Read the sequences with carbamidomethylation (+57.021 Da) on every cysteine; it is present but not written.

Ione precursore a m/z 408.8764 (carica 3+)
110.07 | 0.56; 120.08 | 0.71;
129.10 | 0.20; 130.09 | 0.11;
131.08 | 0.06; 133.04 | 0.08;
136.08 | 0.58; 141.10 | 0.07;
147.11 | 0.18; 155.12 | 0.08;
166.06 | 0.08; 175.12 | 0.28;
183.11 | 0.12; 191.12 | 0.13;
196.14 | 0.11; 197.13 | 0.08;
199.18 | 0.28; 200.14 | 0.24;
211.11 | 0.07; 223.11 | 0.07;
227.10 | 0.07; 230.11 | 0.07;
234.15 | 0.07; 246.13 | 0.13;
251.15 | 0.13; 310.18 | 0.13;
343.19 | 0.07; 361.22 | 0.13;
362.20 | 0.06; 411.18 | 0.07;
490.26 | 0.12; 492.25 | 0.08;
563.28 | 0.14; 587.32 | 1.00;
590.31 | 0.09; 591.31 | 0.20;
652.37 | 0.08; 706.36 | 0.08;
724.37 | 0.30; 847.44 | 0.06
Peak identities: y5 = 587.32, immonium H = 110.07, y6 = 724.37, y1 = 175.12, a2 = 200.14, y3 = 361.22, y4 = 490.26, immonium C(cam) = 133.04, y6-H2O = 706.36, int CIH = 411.18, b2-NH3 = 211.11
Interpretation: NLCIHPEVSR
Confidence: high, 99%
PTMs: only the fixed ones
Elemental formula: C51H85N17O16S
Mass error: -0.6 ppm
Cleavages seen: 5 of 9
Organism: Spodoptera frugiperda
Neutral mass: 1223.607 Da
Stretches of unproven order: N1-I4, V8-S9

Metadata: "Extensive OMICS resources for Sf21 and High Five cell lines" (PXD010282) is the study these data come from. The study's record names Spodoptera frugiperda and Trichoplusia ni. Experimental condition: strain: Sf21; material: cells; extract: tryptic peptides, high pH reversed-phase prefractionated; method: MaxQuant Andromeda peak list, HCD FTMS. The proteins were cleaved with trypsin. Note that fragments of known charge are reported as if singly charged.